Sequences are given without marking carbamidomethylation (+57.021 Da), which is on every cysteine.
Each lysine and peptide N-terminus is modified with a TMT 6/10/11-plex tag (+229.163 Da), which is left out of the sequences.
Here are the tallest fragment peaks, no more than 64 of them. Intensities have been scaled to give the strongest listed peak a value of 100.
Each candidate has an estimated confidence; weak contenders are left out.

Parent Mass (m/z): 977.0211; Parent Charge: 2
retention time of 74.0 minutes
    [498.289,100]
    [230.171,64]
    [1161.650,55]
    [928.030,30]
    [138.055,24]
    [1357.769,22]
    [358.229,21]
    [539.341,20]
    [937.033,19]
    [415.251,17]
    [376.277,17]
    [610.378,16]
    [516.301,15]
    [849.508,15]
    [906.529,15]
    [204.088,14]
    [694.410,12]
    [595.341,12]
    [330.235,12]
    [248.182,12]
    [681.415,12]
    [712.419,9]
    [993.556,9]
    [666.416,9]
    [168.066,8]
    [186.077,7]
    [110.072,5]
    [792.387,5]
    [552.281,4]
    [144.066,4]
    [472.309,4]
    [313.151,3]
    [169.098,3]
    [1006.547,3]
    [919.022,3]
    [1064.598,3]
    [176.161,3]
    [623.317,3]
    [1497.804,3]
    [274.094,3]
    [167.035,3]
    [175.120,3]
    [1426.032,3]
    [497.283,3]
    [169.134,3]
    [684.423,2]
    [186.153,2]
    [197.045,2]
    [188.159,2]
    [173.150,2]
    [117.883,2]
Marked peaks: 376.28 -> y1, 539.34 -> y2, 610.38 -> y3, 681.42 -> y4, 849.51 -> y6, 906.53 -> y7, 993.56 -> y8, 497.28 -> y8(2+), 1064.60 -> y9, 1161.65 -> y10, 1357.77 -> y12, 358.23 -> b1, 415.25 -> b2, 792.39 -> b5, 498.29 -> b3-98, 595.34 -> b4-98, 694.41 -> b5-98, 1006.55 -> b9-98, 330.24 -> a1, 928.03 -> p-98(2+), 169.10 -> internal-PA, 313.15 -> internal-PASG, 230.17 -> tag ion
Potential peptides:
#1 QGT[+79.9663]PVPASGPAAAYK | 0.99
Precursor mass error: +5.2 ppm
Intensity explained: 73%
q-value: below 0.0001
Precursor neutral mass: 1952.028 Da

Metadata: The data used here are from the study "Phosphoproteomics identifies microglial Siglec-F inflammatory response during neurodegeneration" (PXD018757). This one is from Mus musculus. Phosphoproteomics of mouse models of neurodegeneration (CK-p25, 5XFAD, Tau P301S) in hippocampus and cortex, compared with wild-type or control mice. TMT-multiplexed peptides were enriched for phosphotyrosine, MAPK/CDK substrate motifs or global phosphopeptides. Experimental condition: method: TMT labelled, phosphopeptide enrichment, LC-MS/MS. Protease for the digest: trypsin. Ions fragmented via HCD.